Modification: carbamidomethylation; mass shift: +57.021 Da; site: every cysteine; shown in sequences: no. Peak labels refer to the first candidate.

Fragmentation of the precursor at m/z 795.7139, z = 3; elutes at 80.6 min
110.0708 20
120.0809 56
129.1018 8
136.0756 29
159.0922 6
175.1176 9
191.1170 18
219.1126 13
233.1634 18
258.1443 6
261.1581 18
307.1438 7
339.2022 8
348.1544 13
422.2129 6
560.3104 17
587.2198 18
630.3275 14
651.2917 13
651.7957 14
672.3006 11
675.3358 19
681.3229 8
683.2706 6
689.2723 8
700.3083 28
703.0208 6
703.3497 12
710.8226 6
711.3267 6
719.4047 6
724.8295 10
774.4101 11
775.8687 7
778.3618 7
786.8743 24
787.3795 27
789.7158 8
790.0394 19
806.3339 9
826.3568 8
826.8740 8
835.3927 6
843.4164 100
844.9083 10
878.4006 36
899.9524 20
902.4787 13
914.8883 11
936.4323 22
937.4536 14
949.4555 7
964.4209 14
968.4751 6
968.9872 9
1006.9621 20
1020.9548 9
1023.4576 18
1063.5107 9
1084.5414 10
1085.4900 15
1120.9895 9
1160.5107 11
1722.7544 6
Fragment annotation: no assignments
Best hit: unassigned
Measured neutral mass: 2384.120 Da

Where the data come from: Species sampled: Mus musculus. Sample details: material: primary myoblasts; genotype: floxed control (Tnf flox); time: 2 days differentiation; extract: cytoplasmic protein fraction. Protein cleavage by trypsin. Fragmentation: HCD; instrument: Orbitrap Exploris 480.